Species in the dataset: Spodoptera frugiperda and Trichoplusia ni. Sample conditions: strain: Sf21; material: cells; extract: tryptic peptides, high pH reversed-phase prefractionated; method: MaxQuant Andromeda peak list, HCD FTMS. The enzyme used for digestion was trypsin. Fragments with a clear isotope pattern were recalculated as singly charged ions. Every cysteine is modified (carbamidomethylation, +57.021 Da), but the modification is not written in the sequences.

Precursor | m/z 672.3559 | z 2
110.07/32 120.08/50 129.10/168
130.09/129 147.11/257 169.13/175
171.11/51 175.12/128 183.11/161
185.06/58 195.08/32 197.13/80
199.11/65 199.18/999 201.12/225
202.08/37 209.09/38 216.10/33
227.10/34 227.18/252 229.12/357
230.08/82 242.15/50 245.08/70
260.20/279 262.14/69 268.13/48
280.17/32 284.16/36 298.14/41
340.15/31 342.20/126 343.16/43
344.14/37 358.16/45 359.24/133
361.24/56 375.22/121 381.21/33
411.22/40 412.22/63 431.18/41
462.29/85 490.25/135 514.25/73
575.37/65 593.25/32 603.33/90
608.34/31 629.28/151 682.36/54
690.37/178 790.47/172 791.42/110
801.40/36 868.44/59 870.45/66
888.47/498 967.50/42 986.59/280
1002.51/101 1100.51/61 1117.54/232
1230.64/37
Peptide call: LIDNPTSLDDLK 0.99
PTMs: none; Molecular formula: C58H98N14O22; Theoretical neutral mass: 1342.6980 Da; Mass error: -0.6 ppm; Share of listed intensity explained: 69%; Backbone bonds with an ion: 10 of 11; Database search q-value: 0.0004; Order taken from the database: none
Interpreted peaks: 147.11 = y(1)+ | 260.20 = y(2)+ | 375.22 = y(3)+ | 490.25 = y(4)+ | 603.33 = y(5)+ | 690.37 = y(6)+ | 791.42 = y(7)+ | 888.47 = y(8)+ | 1002.51 = y(9)+ | 1117.54 = y(10)+ | 227.18 = b(2)+ | 342.20 = b(3)+ | 129.10 = y(1)-H2O+ | 130.09 = y(1)-NH3+ | 870.45 = y(8)-H2O+ | 1100.51 = y(10)-NH3+ | 199.18 = a(2)+ | 171.11 = PT-CO internal | 183.11 = SL-H2O internal | 199.11 = PT internal | 201.12 = SL internal | 202.08 = DN-CO internal | 229.12 = ID internal | 230.08 = DN internal | 343.16 = IDN internal | 344.14 = LDD internal | 431.18 = SLDD internal | 514.25 = PTSLD internal | 629.28 = PTSLDD internal